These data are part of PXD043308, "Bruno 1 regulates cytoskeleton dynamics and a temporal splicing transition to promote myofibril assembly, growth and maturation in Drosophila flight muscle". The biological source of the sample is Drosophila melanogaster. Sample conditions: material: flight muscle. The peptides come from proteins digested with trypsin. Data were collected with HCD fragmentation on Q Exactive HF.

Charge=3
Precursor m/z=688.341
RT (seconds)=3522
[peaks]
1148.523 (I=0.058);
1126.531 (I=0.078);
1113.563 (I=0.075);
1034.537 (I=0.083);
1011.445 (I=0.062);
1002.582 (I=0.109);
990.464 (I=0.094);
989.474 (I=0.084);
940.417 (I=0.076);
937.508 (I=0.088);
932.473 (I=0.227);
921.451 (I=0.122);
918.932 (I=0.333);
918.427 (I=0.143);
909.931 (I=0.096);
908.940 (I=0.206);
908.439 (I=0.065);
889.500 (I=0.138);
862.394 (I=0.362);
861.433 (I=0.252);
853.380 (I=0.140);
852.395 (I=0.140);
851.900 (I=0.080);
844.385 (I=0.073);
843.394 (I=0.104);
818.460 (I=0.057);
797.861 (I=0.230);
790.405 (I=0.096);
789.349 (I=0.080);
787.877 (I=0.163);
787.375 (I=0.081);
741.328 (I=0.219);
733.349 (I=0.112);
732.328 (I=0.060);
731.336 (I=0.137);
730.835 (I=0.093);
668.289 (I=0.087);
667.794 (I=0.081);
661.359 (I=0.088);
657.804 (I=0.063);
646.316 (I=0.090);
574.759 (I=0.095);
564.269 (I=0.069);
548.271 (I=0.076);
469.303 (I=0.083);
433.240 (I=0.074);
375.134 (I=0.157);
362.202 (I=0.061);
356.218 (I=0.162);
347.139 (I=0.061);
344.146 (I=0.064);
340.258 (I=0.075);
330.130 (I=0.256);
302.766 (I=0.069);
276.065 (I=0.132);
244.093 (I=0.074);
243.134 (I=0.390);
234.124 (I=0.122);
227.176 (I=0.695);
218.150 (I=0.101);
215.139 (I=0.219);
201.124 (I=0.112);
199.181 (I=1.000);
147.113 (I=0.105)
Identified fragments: y1 (147.11) | a2 (199.18) | y2-NH3 (201.12) | int. IE-CO (215.14) | y2 (218.15) | b2 (227.18) | int. IE (243.13) | int. GGE (244.09) | b3 (340.26) | int. LIE (356.22) | b4 (469.30) | y7 (646.32) | y14 2+ (667.79) | y15-H2O 2+ (732.33) | y8 (733.35) | y15 2+ (741.33) | y16-NH3 2+ (789.35) | y16 2+ (797.86) | y9-H2O (843.39) | y9-NH3 (844.39) | y17-H2O 2+ (853.38) | y17 2+ (862.39) | y18-H2O 2+ (909.93) | y10 (918.43) | y18 2+ (918.93) | b8 (937.51) | y11 (989.47) | y12 (1126.53)
Putative peptide: LLIEIFADHAGQSGGGEQAK + a sodium ion in place of a proton (+21.982 Da) (site open) [90%]
Precursor neutral mass: 2062.001 Da